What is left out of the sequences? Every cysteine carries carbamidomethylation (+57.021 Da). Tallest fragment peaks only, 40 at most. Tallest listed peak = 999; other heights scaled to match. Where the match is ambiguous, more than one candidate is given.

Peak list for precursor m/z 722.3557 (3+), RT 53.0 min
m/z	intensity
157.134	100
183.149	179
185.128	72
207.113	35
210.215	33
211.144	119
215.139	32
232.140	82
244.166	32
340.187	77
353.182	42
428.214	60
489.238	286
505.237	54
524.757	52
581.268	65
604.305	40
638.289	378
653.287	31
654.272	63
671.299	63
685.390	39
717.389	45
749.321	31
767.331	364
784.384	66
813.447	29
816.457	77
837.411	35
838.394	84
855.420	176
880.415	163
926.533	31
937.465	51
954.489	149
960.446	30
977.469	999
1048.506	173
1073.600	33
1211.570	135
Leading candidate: ALENDGALAVYAPLEGGYEGR (prob. 99%)
Modifications: none
Chemical formula: C95H145N25O33
Calculated mass: 2164.0437 Da
Bonds covered: 13 of 20
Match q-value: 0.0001
Peak labels:
  977.469 y9
  638.289 y6
  767.331 y7
  489.238 y9++
  183.149 internal PL-CO
  855.420 b9
  1048.506 y10
  880.415 y8
  954.489 b10
  1211.570 y11
  211.144 internal PL
  157.134 a2
  838.394 b9-NH3
  232.140 y2
  340.187 internal PLE
  185.128 b2
  784.384 b8
  581.268 y5
  654.272 b7-NH3
  671.299 b7
  428.214 b4
  524.757 y10++
  937.465 b10-NH3
  837.411 b9-H2O
  653.287 b7-H2O
  749.321 y7-H2O
  960.446 y9-NH3

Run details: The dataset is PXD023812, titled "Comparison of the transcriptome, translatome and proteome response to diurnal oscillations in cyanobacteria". The biological source of the sample is Synechocystis sp. PCC 6803 substr. GT-I. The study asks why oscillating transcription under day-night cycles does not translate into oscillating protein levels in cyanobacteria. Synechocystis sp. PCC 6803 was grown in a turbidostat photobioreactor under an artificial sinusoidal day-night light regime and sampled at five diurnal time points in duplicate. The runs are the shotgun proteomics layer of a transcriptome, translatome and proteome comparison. Sample conditions: strain: PCC 6803 substrain GT-I; material: cells; medium: BG-11; setting: turbidostat photobioreactor, artificial day-night light regime, 7% CO2. For digestion, trypsin was used. Instrument: Q Exactive HF; fragmentation: HCD.